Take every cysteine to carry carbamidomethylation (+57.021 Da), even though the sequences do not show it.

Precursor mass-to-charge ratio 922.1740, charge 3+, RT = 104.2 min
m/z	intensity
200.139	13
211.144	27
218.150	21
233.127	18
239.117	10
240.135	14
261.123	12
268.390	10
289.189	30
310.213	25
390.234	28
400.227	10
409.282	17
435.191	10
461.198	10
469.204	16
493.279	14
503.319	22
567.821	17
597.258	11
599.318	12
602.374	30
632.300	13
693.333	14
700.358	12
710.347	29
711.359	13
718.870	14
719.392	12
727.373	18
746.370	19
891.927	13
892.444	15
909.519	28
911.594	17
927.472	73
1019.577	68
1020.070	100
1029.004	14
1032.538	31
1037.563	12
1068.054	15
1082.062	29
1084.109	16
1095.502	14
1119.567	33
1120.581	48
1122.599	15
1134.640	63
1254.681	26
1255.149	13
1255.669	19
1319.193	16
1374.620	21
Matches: {"KQDNLQPPTREEFAAGAPLVVLTAAK": "90%"}
Theoretical neutral mass: 2763.4919 Da
Error: +3.0 ppm
Intensity explained: 52%
Species: Cupriavidus metallidurans
Measured neutral mass: 2763.500 Da
Residues the ladder does not order: K1-Q2, D3-L5, P7-E12, F13-G16, P18-L19, A25-K26
Fragment assignments: y20²⁺ isotope (1020.07) | b17²⁺ (927.47) | y20²⁺ (1019.58) | b19²⁺ (1032.54) | y3 (289.19) | b20²⁺ (1082.06) | b6-NH3 (710.35) | y4 (390.23) | y24²⁺ (1254.68) | internal-PLV (310.21) | y5 (503.32) | y2 (218.15) | b6 (727.37) | y9 (911.59) | internal-PLVV (409.28) | b4-NH3 (469.20) | b21-H2O²⁺ (1122.60) | b2-NH3 (240.14) | b12²⁺ (718.87) | b16²⁺ (891.93) | y2-H2O (200.14) | b5 (599.32)

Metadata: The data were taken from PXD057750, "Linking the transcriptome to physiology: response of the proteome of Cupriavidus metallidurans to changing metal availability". The material is from Cupriavidus metallidurans CH34. Recorded for this sample: medium: Tris-buffered mineral salt medium with sodium gluconate. Peptides were generated by digestion with trypsin. MS instrument: Orbitrap Exploris 480 | fragmentation: HCD.